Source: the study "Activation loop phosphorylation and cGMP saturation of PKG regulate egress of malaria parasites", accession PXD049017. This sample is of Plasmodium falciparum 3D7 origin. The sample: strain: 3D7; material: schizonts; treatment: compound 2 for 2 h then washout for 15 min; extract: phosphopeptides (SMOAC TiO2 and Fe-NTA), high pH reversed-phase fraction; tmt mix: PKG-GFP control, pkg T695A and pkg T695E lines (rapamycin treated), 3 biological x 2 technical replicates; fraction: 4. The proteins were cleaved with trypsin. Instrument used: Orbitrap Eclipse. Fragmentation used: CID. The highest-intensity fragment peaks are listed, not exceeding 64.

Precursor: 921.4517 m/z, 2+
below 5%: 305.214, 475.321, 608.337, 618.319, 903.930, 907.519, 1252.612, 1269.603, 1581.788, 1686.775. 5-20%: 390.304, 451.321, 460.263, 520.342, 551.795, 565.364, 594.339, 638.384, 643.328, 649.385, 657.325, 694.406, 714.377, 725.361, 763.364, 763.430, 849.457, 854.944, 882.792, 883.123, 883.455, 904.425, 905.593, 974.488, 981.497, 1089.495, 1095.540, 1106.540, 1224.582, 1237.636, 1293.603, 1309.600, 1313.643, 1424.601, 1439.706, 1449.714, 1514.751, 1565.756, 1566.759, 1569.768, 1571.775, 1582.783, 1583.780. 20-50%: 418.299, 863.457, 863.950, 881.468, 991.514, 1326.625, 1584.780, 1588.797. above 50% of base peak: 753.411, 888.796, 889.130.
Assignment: [TMTpro]-IGYDNNNES[Phospho]K[TMTpro]
Conf.: 99%
Modifications: a TMTpro tag on the N-terminus, phosphorylation on S9 and a TMTpro tag on K10; Chemical formula: C63[13C]14H123N16[15N]4O29P; Monoisotopic mass: 1840.8854 Da; Precursor error: +1.9 ppm; Backbone bonds with an ion: 8 of 9; Protein match: Phosphoinositide-binding protein, putative (PF3D7_0720700, Q8IBP4); Residues: 1228-1237; Observed mass: 1840.889 Da; Order not shown by the fragments: none
Labelled peaks: {"y1": 451.321, "y2": 618.319, "y6": 1089.495, "y9": 1424.601, "b1": 418.299, "b2": 475.321, "b3": 638.384, "b4": 753.411, "b6": 981.497, "b7": 1095.540, "b8": 1224.582, "y2-H3PO4": 520.342, "y3-H3PO4": 649.385, "y4-H3PO4": 763.430, "y6-H3PO4": 991.514, "y7-H3PO4": 1106.540, "y8-H3PO4": 1269.603, "y9-H3PO4": 1326.625, "b9-H3PO4": 1293.603, "a1": 390.304, "cleaved tag": 305.214}